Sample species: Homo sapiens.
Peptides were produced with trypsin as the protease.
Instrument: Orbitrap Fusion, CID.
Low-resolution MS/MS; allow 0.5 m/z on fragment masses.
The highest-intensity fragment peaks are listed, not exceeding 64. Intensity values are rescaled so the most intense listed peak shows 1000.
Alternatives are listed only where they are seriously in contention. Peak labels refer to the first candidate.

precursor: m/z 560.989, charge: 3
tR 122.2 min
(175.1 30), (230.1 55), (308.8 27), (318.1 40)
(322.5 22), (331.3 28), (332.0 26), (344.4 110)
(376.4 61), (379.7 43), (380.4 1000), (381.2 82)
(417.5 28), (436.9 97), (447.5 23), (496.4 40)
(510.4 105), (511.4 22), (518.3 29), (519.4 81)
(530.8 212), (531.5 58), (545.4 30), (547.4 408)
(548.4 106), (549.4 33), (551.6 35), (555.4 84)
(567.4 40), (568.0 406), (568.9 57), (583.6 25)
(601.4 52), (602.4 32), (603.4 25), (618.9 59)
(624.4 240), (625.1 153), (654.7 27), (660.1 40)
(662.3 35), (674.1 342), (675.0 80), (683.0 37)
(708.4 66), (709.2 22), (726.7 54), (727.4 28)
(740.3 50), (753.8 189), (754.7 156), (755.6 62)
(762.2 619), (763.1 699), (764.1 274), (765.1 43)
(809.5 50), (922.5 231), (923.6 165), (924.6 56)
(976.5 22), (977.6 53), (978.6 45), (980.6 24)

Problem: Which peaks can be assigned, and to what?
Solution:
y1 +R	175.1
y4 +LVC(cam)	547.4
y5 +D	662.3
y6 +F	809.5
y7 +L	922.5
y8(2+) +D	519.4
b3(2+) +(tmt)-GK(tmt)D	380.4
b4(2+) +L	436.9
b6(2+) +FD	568.0
b7(2+) +L	624.4
b8(2+) +V	674.1
b9(2+) +C(cam)	753.8
y2-NH3	318.1
b5(2+) or y8-H2O(2+)	510.4
prec-H2O(3+)	555.4
y4 iso1	548.4
y7 iso1	923.6

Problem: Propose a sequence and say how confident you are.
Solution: (tmt)-GK(tmt)DLFDLVC(cam)R
Confidence: 99%
Next best: none in contention

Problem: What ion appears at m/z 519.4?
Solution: That peak, m/z 519.4, is y8(2+): the last 8 residues (DLFDLVCR), charge 2+.